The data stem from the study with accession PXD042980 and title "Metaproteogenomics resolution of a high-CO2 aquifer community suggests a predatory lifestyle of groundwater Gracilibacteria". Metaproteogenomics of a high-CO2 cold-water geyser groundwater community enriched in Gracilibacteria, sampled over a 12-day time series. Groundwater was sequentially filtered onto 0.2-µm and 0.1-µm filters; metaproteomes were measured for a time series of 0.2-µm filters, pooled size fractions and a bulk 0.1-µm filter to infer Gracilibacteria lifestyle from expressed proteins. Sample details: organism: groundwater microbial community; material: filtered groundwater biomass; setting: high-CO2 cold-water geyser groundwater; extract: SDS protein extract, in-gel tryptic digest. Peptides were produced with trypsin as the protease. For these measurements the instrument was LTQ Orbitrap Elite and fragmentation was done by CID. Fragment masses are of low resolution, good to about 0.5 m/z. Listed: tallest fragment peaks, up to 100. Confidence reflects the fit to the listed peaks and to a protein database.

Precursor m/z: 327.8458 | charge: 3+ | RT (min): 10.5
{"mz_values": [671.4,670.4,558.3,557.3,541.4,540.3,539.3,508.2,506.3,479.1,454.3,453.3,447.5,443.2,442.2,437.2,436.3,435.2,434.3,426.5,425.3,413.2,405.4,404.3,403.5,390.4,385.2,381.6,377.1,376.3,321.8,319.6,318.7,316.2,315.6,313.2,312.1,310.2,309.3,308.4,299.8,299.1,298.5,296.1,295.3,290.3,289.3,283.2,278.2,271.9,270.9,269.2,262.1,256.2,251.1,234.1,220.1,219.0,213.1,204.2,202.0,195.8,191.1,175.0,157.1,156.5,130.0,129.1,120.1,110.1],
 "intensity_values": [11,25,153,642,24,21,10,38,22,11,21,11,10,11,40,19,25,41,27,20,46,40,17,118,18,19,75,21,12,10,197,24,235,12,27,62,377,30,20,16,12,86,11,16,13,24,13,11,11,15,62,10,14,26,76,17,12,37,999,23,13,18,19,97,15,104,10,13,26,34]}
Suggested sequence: RVEGDLHR (confidence 0.50); RVEGDIHR (confidence 0.50)
Fragment assignments for the leading candidate: H immonium (110.1), y2++ (156.5), y1 (175.0), b2 (256.2), y5++ (299.1), y2 (312.1), precursor-H2O+++ (321.8), b3 (385.2), b7++ or y7-H2O++ (404.3), y7++ (413.2), y3 (425.3), b4 (442.2), b4 isotope (443.2), y4 (540.3), b5 (557.3), b5 isotope (558.3), b6 (670.4), b6 isotope (671.4)